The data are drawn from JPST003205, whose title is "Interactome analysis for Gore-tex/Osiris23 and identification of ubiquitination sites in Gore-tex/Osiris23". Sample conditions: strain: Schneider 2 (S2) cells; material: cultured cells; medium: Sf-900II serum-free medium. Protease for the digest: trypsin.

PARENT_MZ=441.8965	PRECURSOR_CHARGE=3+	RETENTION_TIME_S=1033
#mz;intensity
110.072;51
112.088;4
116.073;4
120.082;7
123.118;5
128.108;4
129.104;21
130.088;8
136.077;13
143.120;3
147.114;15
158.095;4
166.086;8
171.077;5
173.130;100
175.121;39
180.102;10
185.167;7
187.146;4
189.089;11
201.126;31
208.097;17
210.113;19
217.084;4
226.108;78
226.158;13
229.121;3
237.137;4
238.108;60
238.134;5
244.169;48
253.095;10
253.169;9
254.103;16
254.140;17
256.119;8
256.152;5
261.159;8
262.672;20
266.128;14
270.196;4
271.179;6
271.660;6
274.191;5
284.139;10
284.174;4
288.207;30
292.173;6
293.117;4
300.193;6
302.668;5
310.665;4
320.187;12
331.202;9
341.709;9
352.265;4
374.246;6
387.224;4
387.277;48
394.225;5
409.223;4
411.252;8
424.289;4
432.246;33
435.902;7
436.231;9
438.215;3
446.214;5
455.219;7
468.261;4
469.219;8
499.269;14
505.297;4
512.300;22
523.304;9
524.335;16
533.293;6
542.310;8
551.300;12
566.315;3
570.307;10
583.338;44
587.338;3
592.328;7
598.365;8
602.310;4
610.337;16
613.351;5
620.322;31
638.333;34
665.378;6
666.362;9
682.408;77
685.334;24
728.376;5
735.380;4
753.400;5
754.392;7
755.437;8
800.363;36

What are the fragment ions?
- 175.12: y(1)
- 288.21: y(2)
- 387.28: y(3)
- 524.34: y(4)
- 262.67: y(4)(2+)
- 320.19: y(5)(2+)
- 754.39: y(6)
- 270.20: b(2)
- 499.27: b(5)
- 570.31: b(6)
- 685.33: b(7)
- 800.36: b(8)
- 469.22: b(9)(2+)
- 158.10: y(1)-17
- 271.18: y(2)-17
- 253.17: b(2)-17
- 542.31: a(6)
- 435.90: prec-18(3+)
- 436.23: prec-17(3+)
- 110.07: imm H
- 112.09: imm R-17

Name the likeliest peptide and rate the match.
LRGDGADDHVLR
Confidence: high

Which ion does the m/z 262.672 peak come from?
Peak at m/z 262.672, assigned y(4)(2+): the last 4 residues (HVLR), charge 2+.

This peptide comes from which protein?
Tubulin-specific chaperone A (Tbca, Q9V9U7), residues 40 to 51.

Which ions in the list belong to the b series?
b2, b5, b6, b7, b8 and b9.